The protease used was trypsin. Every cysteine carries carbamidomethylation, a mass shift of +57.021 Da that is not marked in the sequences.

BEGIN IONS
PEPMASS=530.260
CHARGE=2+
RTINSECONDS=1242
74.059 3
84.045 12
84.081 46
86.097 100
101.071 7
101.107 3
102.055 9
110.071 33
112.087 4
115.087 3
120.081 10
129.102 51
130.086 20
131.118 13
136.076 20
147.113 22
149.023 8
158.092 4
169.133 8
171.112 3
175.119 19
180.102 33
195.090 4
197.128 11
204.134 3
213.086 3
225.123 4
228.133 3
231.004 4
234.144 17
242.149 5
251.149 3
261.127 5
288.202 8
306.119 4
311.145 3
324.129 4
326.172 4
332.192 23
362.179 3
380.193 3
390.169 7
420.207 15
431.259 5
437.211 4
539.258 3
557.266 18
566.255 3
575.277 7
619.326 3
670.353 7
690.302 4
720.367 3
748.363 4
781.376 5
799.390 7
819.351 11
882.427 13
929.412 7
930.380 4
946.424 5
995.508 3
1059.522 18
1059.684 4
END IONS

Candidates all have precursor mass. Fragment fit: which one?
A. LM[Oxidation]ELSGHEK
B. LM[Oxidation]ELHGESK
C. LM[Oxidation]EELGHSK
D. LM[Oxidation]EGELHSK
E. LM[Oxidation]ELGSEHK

LM[Oxidation]ELHGESK, choice B. Matches (b and y ions) = 7 for A, 9 for B, 7 for C, 7 for D and 7 for E.

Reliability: 0.99
Peaks accounted for:
147.113  y1
234.144  y2
420.207  y4
557.266  y5
670.353  y6
799.390  y7
946.424  y8
261.127  b2
390.169  b3
129.102  y1-H2O
130.086  y1-NH3
539.258  y5-H2O
781.376  y7-H2O
882.427  y8-CH4SO
197.128  b2-CH4SO
326.172  b3-CH4SO
306.119  internal HGE-H2O
324.129  internal HGE
362.179  internal ELH-H2O
380.193  internal ELH
437.211  internal ELHG
84.045  E-H2O immonium
84.081  K-NH3 immonium
86.097  L/I immonium
101.107  K immonium
102.055  E immonium
110.071  H immonium